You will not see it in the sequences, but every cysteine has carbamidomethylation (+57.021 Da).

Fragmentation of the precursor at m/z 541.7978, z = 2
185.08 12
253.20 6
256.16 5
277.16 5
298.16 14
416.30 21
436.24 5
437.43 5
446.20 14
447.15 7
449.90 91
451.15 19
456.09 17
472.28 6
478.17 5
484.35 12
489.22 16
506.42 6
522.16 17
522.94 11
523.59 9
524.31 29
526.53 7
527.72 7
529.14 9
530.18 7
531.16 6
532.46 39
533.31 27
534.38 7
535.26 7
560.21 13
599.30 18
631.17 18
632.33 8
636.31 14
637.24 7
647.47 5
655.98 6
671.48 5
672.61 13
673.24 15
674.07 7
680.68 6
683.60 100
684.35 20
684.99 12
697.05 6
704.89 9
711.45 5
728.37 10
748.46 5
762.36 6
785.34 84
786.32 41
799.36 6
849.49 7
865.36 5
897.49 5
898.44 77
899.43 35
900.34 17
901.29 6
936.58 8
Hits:
1) ALIGEYFAAK (prob. 0.99)
Modified residues: none | Theoretical neutral mass: 1081.5808 Da | Error: +0.2 ppm | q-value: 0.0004 | Measured neutral mass: 1081.581 Da
Peak labels: [(185.08, "b2"), (298.16, "b3"), (436.24, "y4"), (449.90, "y8++"), (484.35, "b5"), (506.42, "y9++"), (532.46, "precursor-H2O++"), (599.30, "y5"), (647.47, "b6"), (711.45, "y6-NH3"), (728.37, "y6"), (785.34, "y7"), (786.32, "y7 13C"), (865.36, "b8"), (898.44, "y8"), (899.43, "y8 13C"), (936.58, "b9")]

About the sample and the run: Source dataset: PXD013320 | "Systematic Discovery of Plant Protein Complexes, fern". Sample species: Ceratopteris richardii. Sample conditions: run type: fraction series; material: frond extract; extract: native extract, size exclusion chromatography. The proteins underwent trypsin digestion. Acquisition was done on Orbitrap Fusion. Fragment masses are of low resolution, good to about 0.5 m/z.